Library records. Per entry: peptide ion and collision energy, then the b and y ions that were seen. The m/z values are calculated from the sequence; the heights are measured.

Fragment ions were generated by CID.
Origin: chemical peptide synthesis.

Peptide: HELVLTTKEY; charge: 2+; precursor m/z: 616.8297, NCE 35
526.293 100 b9++
966.551 39 y8
922.536 32 b8
267.109 28 b2
479.261 28 b4
592.345 25 b5
754.398 24 y6
794.441 20 b7
693.393 17 b6
853.467 16 y7
641.314 16 y5
380.193 14 b3
540.266 14 y4
439.219 12 y3
1051.578 11 b9
1095.593 9 y9
182.081 5 y1
311.124 4 y2
461.771 3 b8++
427.237 1 y7++
548.300 1 y9++
347.200 1 b6++

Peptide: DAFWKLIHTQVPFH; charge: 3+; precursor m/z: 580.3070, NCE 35
703.391 100 y11++
792.422 78 b13++
610.351 63 y10++
776.925 45 y12++
728.373 41 y6
400.198 34 y3
506.274 34 b8++
546.303 30 y9++
334.140 28 b3
670.362 24 b11++
556.798 21 b9++
433.219 20 y7++
499.266 18 y4
620.827 16 b10++
874.482 16 b7
520.219 12 b4
1011.541 10 b8
761.398 9 b6
364.690 9 y6++
627.325 8 y5
865.432 8 y7
187.071 5 b2
489.761 5 y8++
718.888 4 b12++
648.314 3 b5
1339.716 3 b11
303.145 3 y2
978.516 2 y8
812.443 2 y13++
1091.600 2 y9
1112.589 1 b9
314.166 1 y5++
1240.647 1 b10
1219.695 1 y10

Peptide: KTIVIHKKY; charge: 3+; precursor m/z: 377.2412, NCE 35
501.311 100 y8++
474.821 31 b8++
450.787 17 y7++
182.081 15 y1
288.169 15 y4++
346.726 12 b6++
575.330 9 y4
394.245 7 y6++
310.176 7 y2
438.271 6 y3
410.774 6 b7++
344.711 5 y5++
688.414 5 y5
692.445 3 b6
820.540 3 b7
230.150 1 b2

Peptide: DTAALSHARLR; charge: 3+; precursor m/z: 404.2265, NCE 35
497.799 100 y9++
462.238 51 b9++
462.280 51 y8++
426.762 18 y7++
370.220 12 y6++
217.082 8 b2
359.156 2 b4
288.119 2 b3
288.203 2 y2
326.704 1 y5++
472.240 1 b5
548.323 1 y10++
258.174 1 y4++
175.119 1 y1
518.780 1 b10++
444.304 1 y3
559.272 1 b6
222.656 1 y3++
348.669 1 b7++
696.331 1 b7
515.341 1 y4
767.368 1 b8
739.432 1 y6
652.400 1 y5

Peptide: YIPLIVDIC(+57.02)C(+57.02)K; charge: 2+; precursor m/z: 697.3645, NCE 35
559.291 100 y9++
1117.574 19 y9
794.354 9 y6
600.376 5 b5
907.438 4 y7
467.174 3 y3
277.155 3 b2
580.258 2 y4
927.555 2 b8
487.292 1 b4
814.471 1 b7
307.143 1 y2
1020.522 1 y8
1087.586 1 b9
1247.616 1 b10
615.833 1 y10++
374.207 1 b3
454.222 1 y7++
1230.658 1 y10
348.146 1 y5++
397.680 1 y6++
699.444 1 b6

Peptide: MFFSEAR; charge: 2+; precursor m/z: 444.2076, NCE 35
609.299 100 y5
279.116 38 b2
756.367 17 y6
462.231 16 y4
426.185 10 b3
246.156 5 y2
375.199 3 y3
378.687 2 y6++
642.259 2 b5
513.217 2 b4
305.153 1 y5++
713.296 1 b6
175.119 1 y1

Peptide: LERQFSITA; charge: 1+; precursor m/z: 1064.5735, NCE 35
822.447 100 y7
975.526 27 b8
399.235 18 b3
874.478 14 b7
761.394 8 b6
527.294 6 b4
674.362 5 b5
951.489 5 y8
666.346 2 y6
391.219 1 y4
538.287 1 y5

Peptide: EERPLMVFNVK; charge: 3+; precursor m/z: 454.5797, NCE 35
606.361 100 y5
507.293 92 y4
303.684 59 y5++
608.313 23 b10++
737.401 18 y6
360.224 7 y3
254.150 6 y4++
428.223 4 b7++
378.689 4 b6++
625.330 3 b5
756.371 2 b6
552.323 2 y9++
474.273 1 y8++
558.779 1 b9++
246.181 1 y2
313.169 1 b5++
147.113 1 y1
616.845 1 y10++
501.758 1 b8++
425.746 1 y7++
850.486 1 y7
259.092 1 b2
855.439 1 b7
512.246 1 b4
947.538 1 y8

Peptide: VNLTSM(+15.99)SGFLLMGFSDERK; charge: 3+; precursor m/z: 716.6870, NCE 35
860.905 100 y15++
817.389 27 y14++
634.315 20 y5
969.446 15 y8
671.845 11 y11++
700.356 10 y12++
838.405 7 y7
598.311 6 y10++
749.350 6 b7
214.119 5 b2
662.318 5 b6
428.250 5 b4
327.203 5 b3
1001.474 5 b18++
515.282 4 b5
743.872 4 y13++
485.227 4 y8++
547.283 4 y4
806.371 3 b8
781.384 2 y6
432.257 2 y3
303.214 2 y2
1066.524 1 b10
317.661 1 y5++
1179.608 1 b11
1082.530 1 y9
274.145 1 y4++
1633.771 1 y14
391.196 1 y6++
1367.670 1 b13

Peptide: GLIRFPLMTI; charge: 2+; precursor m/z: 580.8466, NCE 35
515.299 100 b9++
928.544 40 b8
233.150 20 y2
797.503 10 b7
440.298 8 b4
464.775 6 b8++
574.327 5 y5
587.366 5 b5
721.395 5 y6
1029.591 5 b9
364.190 4 y3
477.274 4 y4
877.496 4 y7
495.794 3 y8++
552.336 2 y9++
990.581 2 y8
684.419 1 b6
284.197 1 b3
294.187 1 b5++
399.255 1 b7++
439.252 1 y7++
171.113 1 b2

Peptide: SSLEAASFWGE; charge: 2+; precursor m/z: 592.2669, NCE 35
767.336 100 y7
979.452 53 b9
417.198 43 b4
696.299 41 y6
391.161 30 y3
1036.473 28 b10
793.373 24 b8
488.235 22 b5
205.082 21 y2
896.378 16 y8
559.272 15 b6
625.262 14 y5
538.230 9 y4
1009.463 7 y9
288.155 7 b3
646.304 2 b7
175.071 1 b2
1096.495 1 y10

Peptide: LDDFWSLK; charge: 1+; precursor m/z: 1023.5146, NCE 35
680.377 100 y5
764.325 69 b6
877.409 65 b7
677.293 63 b5
910.430 57 y7
795.404 53 y6
344.145 33 b3
347.229 19 y3
533.308 16 y4
491.214 12 b4

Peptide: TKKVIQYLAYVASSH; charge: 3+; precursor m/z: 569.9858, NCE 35
734.347 100 y7
523.324 80 b9++
663.310 78 y6
654.390 65 b11++
500.246 58 y5
401.178 56 y4
604.856 55 b10++
487.805 50 b8++
689.908 35 b12++
330.141 14 y3
739.904 12 y13++
847.431 11 y8
698.456 9 b6
733.424 8 b13++
1045.641 8 b9
861.519 7 b7
332.158 7 y6++
431.263 7 b7++
505.751 6 y9++
776.940 6 b14++
1010.494 5 y9
230.150 5 b2
243.109 5 y2
974.603 5 b8
457.313 5 b4
424.219 3 y8++
349.732 3 b6++
367.677 2 y7++
675.856 2 y12++
250.627 2 y5++
358.245 2 b3
201.093 1 y4++
1208.704 1 b10
229.160 1 b4++
626.322 1 y11++
1138.553 1 y10
285.702 1 b5++
1251.637 1 y11
1350.705 1 y12

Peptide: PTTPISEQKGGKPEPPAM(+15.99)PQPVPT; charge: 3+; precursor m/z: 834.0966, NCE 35
1142.586 100 b22++
1044.525 14 b20++
774.407 11 b15++
931.969 8 b18++
1101.067 4 y21++
725.880 3 b14++
1151.591 3 y22++
726.367 2 b7
638.351 2 y6
612.833 2 b12++
1050.529 1 y10
413.239 1 y4
887.961 1 y17++
785.386 1 y7
661.359 1 b13++
1321.711 1 b13
995.999 1 y19++
823.932 1 y16++
1052.541 1 y20++
759.885 1 y15++
982.520 1 b9
597.324 1 b6
858.452 1 b17++
300.155 1 b3
510.292 1 b5
980.496 1 b19++
1276.624 1 y12
1202.115 1 y23++
1039.542 1 b10
541.298 1 y5
953.476 1 y9
1096.563 1 b11
491.764 1 b9++
1450.754 1 b14
854.425 1 b8
397.208 1 b4
952.483 1 y18++
1224.658 1 b12
316.187 1 y3
1404.719 1 y13
1774.916 1 y17
1179.571 1 y11
1547.806 1 b15
520.275 1 b10++